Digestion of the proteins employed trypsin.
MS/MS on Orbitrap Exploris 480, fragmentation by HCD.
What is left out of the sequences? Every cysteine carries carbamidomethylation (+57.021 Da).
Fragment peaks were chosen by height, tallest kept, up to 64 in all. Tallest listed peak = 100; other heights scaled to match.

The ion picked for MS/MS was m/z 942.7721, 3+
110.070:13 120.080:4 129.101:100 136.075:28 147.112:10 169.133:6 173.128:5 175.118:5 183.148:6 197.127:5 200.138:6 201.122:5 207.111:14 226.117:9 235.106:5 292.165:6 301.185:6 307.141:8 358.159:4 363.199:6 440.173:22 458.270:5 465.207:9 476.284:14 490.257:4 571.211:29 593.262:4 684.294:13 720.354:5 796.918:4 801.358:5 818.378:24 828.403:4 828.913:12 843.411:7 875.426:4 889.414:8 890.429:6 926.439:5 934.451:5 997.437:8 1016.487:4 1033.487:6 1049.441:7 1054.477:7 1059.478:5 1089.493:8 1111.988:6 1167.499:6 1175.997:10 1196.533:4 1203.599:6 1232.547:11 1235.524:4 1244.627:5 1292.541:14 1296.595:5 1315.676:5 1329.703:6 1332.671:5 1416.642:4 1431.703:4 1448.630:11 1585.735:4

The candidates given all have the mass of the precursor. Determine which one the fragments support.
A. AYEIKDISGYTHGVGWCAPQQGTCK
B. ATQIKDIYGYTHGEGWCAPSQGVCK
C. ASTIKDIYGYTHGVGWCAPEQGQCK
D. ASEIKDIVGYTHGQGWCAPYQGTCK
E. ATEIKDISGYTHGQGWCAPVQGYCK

Option A.

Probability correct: 99%
Ions assigned: y1-H2O = 129.101; Imm-Y = 136.075; y7 = 818.378; a2 = 207.111; y11 = 1292.541; Imm-H = 110.070; y13 = 1448.630; y1 = 147.112; y4 = 465.207; y8 = 889.414; y2 = 307.141; y18²⁺ = 997.437; y9 = 1049.441; b2 = 235.106; b6 = 720.354; y7-NH3 = 801.358; y23²⁺ = 1296.595; y5 = 593.262; y10 = 1235.524